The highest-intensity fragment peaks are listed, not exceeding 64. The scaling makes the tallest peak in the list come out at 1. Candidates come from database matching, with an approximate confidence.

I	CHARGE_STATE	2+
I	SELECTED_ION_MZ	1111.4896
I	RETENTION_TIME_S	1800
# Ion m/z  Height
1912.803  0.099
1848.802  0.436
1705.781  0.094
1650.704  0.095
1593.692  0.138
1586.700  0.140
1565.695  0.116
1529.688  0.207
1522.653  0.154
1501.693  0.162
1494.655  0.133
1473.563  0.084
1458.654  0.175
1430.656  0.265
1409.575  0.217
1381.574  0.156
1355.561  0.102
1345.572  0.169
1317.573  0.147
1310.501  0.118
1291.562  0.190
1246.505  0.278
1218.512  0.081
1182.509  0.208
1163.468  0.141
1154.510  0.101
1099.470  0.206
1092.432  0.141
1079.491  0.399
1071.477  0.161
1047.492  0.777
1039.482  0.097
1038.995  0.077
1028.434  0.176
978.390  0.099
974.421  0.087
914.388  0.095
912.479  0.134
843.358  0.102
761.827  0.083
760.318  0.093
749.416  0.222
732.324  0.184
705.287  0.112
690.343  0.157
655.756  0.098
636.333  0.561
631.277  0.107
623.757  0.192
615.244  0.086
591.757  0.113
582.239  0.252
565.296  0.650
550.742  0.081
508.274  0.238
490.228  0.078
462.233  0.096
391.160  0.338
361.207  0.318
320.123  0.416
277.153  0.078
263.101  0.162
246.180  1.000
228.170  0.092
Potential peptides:
#1 GSNSEREM(ox)ANAM(ox)YLAGFDVK (99%)
Modifications: oxidation on M8 and oxidation on M12
Precursor mass error: -6.0 ppm
Intensity explained: 58%
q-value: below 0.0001
Measured neutral mass: 2220.965 Da
Assignments:
m/z 228.17: y2-H2O
m/z 246.18: y2
m/z 320.12: internal GFD
m/z 361.21: y3
m/z 391.16: internal AGFD
m/z 508.27: y4
m/z 565.30: y5
m/z 582.24: b11²⁺
m/z 631.28: b6
m/z 636.33: y6
m/z 655.76: b12²⁺
m/z 732.32: a7
m/z 749.42: y7
m/z 760.32: b7
m/z 843.36: b8-CH4SO
m/z 912.48: y8
m/z 914.39: b9-CH4SO
m/z 978.39: b9
m/z 1028.43: b10-CH4SO
m/z 1079.49: prec-CH4SO²⁺
m/z 1092.43: b10
m/z 1099.47: b11-CH4SO
m/z 1163.47: b11
m/z 1246.51: b12-CH4SO
m/z 1310.50: b12
m/z 1409.58: b13-CH4SO
m/z 1473.56: b13
m/z 1522.65: b14-CH4SO
m/z 1593.69: b15-CH4SO
m/z 1650.70: b16-CH4SO
m/z 1912.80: b18-CH4SO

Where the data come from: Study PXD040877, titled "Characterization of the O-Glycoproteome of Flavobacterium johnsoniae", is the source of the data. Organism(s): Flavobacterium johnsoniae UW101. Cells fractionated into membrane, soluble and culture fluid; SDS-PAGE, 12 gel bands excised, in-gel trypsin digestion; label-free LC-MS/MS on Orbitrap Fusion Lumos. Sample conditions: strain: UW101; material: soluble fraction; extract: SDS-PAGE gel bands, trypsin digest. Digest: trypsin. The measurements were made on Orbitrap Fusion Lumos.